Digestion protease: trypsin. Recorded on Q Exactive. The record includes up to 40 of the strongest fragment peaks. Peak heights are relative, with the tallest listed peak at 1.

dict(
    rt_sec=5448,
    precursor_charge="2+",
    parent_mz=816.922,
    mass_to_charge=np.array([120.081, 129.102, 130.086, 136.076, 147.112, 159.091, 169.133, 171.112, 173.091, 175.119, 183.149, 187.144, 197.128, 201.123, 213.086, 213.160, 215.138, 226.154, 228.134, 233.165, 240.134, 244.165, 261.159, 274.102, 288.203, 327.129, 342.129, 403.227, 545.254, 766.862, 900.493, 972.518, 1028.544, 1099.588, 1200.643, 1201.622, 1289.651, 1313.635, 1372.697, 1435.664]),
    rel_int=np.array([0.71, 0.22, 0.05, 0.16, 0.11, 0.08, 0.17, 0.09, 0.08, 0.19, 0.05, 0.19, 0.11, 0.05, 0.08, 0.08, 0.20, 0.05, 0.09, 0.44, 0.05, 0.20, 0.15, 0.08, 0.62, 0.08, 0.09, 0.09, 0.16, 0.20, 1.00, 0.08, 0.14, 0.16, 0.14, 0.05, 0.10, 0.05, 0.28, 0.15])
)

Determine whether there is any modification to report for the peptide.
Negative.

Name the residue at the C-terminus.
Arginine (R).

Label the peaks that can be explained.
120.081	F immonium
159.091	W immonium
171.112	LG internal
173.091	TA internal
175.119	y1
233.165	a2
261.159	b2
274.102	GDT internal
288.203	y2
403.227	y3
900.493	y7
1028.544	y8
1099.588	y9
1200.643	y10

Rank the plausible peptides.
FLGDTAQPTWLDIR
Chance of being right: 0.99